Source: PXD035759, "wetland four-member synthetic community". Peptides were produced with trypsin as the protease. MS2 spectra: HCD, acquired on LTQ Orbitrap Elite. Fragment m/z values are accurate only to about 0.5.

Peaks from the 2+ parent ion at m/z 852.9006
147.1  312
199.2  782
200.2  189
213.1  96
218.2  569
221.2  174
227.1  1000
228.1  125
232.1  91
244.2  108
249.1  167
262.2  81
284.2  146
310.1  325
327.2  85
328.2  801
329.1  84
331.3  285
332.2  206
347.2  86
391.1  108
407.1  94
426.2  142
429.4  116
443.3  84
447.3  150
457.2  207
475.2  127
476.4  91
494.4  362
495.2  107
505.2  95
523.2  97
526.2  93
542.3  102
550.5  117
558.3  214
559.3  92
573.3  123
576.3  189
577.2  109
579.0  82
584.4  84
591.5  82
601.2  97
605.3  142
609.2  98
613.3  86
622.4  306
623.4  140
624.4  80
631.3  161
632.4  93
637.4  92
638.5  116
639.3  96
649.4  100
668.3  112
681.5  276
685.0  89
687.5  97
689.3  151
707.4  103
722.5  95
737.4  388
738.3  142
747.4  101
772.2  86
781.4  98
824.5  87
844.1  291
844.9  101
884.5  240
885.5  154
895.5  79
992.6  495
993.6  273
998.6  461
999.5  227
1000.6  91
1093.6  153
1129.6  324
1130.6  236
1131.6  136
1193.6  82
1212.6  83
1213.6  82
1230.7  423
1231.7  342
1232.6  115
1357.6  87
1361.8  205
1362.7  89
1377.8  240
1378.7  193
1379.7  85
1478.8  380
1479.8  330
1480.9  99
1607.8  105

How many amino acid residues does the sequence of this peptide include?
Length: 14 residues.

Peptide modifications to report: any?
None to report.

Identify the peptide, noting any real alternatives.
{"PETFTMNFDQYIAK": "confident, 99%"}

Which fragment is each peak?
y1+ at 147.1 | y2+ at 218.2 | y3+ at 331.3 | y4+ at 494.4 | y5+ at 622.4 | y6+ at 737.4 | y7+ at 884.5 | y8+ at 998.6 | y9+ at 1129.6 | y10+ at 1230.7 | y11+ at 1377.8 | y12+ at 1478.8 | y13+ at 1607.8 | b2+ at 227.1 | b3+ at 328.2 | b4+ at 475.2 | b5+ at 576.3 | b6+ at 707.4 | y5-NH3+ at 605.3 | y10-H2O+ at 1212.6 | b3-H2O+ at 310.1 | b4-H2O+ at 457.2 | b5-H2O+ at 558.3 | b10-H2O+ at 1193.6 | b11-NH3+ at 1357.6 | a2+ at 199.2 | a4+ at 447.3 | b6-H2O+ or y11++ at 689.3 | prec-H2O++ at 844.1 | y4+ 13C at 495.2 | b5-H2O+ 13C at 559.3 | y5+ 13C at 623.4 | y6+ 13C at 738.3 | y7+ 13C at 885.5 | y8+ 13C at 999.5 | y9+ 13C at 1130.6 | y10+ 13C at 1231.7 | y11+ 13C at 1378.7 | y12+ 13C at 1479.8

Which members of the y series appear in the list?
y1, y2, y3, y4, y5, y6, y7, y8, y9, y10, y11, y12 and y13.

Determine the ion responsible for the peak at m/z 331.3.
m/z 331.3 corresponds to y3+, i.e. the last 3 residues (IAK), charge 1+.

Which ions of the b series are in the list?
b2, b3, b4, b5 and b6.

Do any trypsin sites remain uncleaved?
None.